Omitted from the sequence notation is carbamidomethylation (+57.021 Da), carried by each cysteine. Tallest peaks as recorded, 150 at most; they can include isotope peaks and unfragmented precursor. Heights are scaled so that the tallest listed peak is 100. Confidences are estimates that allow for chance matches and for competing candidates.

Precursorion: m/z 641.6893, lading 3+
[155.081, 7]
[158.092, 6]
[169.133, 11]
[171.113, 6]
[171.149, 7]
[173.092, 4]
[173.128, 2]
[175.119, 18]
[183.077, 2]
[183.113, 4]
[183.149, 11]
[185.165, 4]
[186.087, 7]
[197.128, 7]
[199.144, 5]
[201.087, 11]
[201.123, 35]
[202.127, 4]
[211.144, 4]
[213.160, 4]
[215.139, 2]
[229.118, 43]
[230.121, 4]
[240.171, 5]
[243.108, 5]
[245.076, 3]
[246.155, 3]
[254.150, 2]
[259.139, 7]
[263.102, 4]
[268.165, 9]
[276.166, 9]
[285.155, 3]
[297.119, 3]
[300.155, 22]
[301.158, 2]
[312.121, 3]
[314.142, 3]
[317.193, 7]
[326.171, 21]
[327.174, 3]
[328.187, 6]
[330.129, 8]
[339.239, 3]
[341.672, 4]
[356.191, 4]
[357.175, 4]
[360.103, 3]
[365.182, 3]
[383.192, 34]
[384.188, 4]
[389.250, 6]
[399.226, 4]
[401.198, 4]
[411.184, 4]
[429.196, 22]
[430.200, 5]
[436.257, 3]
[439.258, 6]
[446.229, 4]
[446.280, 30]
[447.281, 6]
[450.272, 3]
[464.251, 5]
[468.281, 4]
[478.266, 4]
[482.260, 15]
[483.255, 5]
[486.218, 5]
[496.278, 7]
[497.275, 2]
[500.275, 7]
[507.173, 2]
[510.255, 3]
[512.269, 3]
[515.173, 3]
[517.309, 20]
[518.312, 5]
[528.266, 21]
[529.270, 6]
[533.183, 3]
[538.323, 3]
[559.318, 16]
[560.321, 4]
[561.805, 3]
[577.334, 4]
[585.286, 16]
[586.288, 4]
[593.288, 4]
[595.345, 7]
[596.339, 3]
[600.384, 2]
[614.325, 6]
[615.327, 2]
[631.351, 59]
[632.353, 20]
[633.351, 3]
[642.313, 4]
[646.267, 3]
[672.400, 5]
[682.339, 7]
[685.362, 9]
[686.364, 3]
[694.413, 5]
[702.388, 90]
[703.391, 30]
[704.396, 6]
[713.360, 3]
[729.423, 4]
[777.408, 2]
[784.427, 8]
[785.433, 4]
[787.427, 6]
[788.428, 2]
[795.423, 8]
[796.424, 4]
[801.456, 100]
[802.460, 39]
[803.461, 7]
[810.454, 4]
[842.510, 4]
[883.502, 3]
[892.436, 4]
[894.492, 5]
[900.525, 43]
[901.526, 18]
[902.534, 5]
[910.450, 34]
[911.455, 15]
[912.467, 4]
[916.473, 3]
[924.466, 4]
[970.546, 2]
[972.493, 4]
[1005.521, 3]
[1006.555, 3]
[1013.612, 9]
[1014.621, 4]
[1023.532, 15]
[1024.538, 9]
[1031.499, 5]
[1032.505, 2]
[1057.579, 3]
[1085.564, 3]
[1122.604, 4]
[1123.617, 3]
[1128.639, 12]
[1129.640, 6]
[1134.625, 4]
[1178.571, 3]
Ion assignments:
175.119 → y1 +R
276.166 → y2 +T
389.250 → y3 +I
517.309 → y5 +AG
631.351 → y6 +N
702.388 → y7 +A
801.456 → y8 +V
900.525 → y9 +V
1013.612 → y10 +I
1128.639 → y11 +D
229.118 → b2 +VE
300.155 → b3 +A
429.196 → b4 +E
528.266 → b5 +V
585.286 → b6 +G
682.339 → b7 +P
795.423 → b8 +I
910.450 → b9 +D
1023.532 → b10 +I
1122.604 → b11 +V
158.092 → y1-NH3
259.139 → y2-NH3
614.325 → y6-NH3
685.362 → y7-NH3
784.427 → y8-NH3
883.502 → y9-NH3
411.184 → b4-H2O
510.255 → b5-H2O
777.408 → b8-H2O
892.436 → b9-H2O
1005.521 → b10-H2O
201.123 → a2
155.081 → internal GP
171.113 → internal VA
171.149 → internal VV-CO
173.092 → internal EA-CO
183.077 → internal EA-H2O
183.149 → internal PI-CO
185.165 → internal IV-CO
186.087 → internal AN
197.128 → internal IT-H2O
199.144 → internal VV
201.087 → internal EA
211.144 → internal PI
213.160 → internal IV
215.139 → internal IT
243.108 → internal NAG
254.150 → internal VGP
268.165 → internal GPI
285.155 → internal VAN
312.121 → internal EAE-H2O
326.171 → internal PID
328.187 → internal DIV
330.129 → internal EAE
356.191 → internal VANA
357.175 → internal AEVG
383.192 → internal EVGP
538.323 → internal PIDIV
202.127 → a2 13C
230.121 → b2 13C
301.158 → b3 13C
327.174 → internal PID 13C
430.200 → b4 13C
518.312 → y5 13C
529.270 → b5 13C
586.288 → b6 13C
615.327 → y6-NH3 13C
632.353 → y6 13C
633.351 → y6 13C2
686.364 → y7-NH3 13C
703.391 → y7 13C
704.396 → y7 13C2
785.433 → y8-NH3 13C
796.424 → b8 13C
802.460 → y8 13C
803.461 → y8 13C2
901.526 → y9 13C
902.534 → y9 13C2
911.455 → b9 13C
1014.621 → y10 13C
1024.538 → b10 13C
1123.617 → b11 13C
1129.640 → y11 13C
Rank 1: VEAEVGPIDIVVANAGITR
Match confidence: 99%
Competing matches: none close
Bonds covered: 16 of 18
Protein match: Acetoacetyl-CoA reductase (phbB, Q5LXA9)
Protein positions: 69-87
Order not shown by the fragments: V1-E2, A15-G16

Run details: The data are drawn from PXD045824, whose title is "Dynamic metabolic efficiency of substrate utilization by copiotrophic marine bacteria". Species listed for the study: Alteromonas macleodii and Ruegeria pomeroyi DSS-3. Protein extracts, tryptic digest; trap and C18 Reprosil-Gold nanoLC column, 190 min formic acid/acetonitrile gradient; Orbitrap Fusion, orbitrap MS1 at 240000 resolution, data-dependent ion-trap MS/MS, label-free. Sample details: strain: DSS-3; material: cells; medium: acetate. The sample was digested using trypsin. Instrument: Orbitrap Fusion.